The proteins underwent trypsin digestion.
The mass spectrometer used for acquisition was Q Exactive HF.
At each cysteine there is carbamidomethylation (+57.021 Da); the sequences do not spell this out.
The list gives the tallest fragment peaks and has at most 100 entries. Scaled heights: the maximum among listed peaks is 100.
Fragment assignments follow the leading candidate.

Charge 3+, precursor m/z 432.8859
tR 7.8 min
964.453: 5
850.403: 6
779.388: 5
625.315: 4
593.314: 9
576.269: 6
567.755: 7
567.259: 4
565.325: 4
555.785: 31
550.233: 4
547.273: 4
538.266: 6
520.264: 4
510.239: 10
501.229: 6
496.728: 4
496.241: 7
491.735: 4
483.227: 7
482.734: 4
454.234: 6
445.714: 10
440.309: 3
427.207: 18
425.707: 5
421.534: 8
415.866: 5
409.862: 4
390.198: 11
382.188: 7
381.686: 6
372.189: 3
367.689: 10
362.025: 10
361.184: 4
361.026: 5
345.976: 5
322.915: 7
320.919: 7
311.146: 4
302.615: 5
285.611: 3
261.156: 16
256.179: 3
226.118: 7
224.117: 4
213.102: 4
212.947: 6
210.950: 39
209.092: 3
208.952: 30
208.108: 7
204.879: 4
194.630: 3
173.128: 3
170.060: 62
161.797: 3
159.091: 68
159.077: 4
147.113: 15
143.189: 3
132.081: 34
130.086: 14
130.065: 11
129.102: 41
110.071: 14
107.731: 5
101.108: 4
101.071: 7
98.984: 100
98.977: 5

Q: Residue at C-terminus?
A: K (lysine).

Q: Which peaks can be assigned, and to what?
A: 159.091 W immonium; 129.102 y1-H2O; 555.785 y9^2+; 427.207 parent-NH3^3+; 261.156 y2; 147.113 y1; 130.086 y1-NH3; 110.071 H immonium; 390.198 y3; 445.714 b7-NH3^2+; 510.239 b8-NH3^2+; 101.071 Q immonium; 501.229 y4-NH3; 454.234 b7^2+; 381.686 b6-NH3^2+; 779.388 b6; 547.273 y9-NH3^2+; 567.259 b9-NH3^2+; 520.264 y8^2+; 625.315 b5-NH3; 101.108 K immonium; 372.189 y3-H2O

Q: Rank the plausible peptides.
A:
#1 WADRLHQENK | 99%